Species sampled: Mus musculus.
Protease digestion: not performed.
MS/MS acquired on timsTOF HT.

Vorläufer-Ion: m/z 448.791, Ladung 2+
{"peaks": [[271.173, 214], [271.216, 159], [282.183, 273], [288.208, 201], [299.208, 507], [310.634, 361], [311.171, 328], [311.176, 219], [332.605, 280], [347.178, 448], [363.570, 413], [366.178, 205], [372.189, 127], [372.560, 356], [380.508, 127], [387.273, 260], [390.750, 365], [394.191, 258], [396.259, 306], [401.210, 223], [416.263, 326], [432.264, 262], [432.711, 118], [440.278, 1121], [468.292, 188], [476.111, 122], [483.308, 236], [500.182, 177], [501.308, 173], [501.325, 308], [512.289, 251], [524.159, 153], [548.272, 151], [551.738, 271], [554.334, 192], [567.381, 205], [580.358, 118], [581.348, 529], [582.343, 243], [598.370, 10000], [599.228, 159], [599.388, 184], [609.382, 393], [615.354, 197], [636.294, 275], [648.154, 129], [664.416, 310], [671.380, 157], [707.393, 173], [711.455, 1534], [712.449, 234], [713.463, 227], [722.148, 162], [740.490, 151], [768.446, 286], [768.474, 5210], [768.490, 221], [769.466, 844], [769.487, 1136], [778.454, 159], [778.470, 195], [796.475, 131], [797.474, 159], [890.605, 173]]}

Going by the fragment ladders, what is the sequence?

With m/z 448.791 and charge 2+, the precursor has a neutral mass of 895.567 Da.

The y ladder begins at 19.018 (water plus a proton) and is read from the C-terminus:
y2 288.208: +269.190 = a gap (could be L/I + R, in either order)
y3 387.273: +99.065 = V
y4 501.308: +114.035 = N
y5 598.370: +97.062 = P
y6 711.455: +113.085 = L/I
y7 768.474: +57.019 = G
Last y ion to MH+: 128.10 = K

b fragments, read from the N-terminus, starting with one proton (1.007):
b? 299.208: +298.201 = a gap (residues unknown)
b? 396.259: +97.051 = P
b? 609.382: +213.123 = a gap (could be G + R, or N + V, in either order)
Delta mass, final b ion to full peptide (MH+ minus water): 269.18 = a gap (could be L/I + R, in either order)

Combined: KGLPNV[269.190]. These steps give only the mass of each gap. Each L may be isoleucine.

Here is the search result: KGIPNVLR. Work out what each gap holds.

269.190: LR, 269.185 by calculation
Whole peptide: calculated 895.560 Da, measured 895.567.

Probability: 0.99
Fragment annotation:
y(2)-NH3	271.173
a(3)	271.216
b(3)-NH3	282.183
y(2)	288.208
b(3)	299.208
int. PNV	311.171
y(3)	387.273
b(4)	396.259
parent-NH3++	440.278
y(4)-H2O	483.308
y(4)	501.308
y(5)-NH3	581.348
y(5)	598.370
b(6)	609.382
y(6)	711.455
y(7)	768.474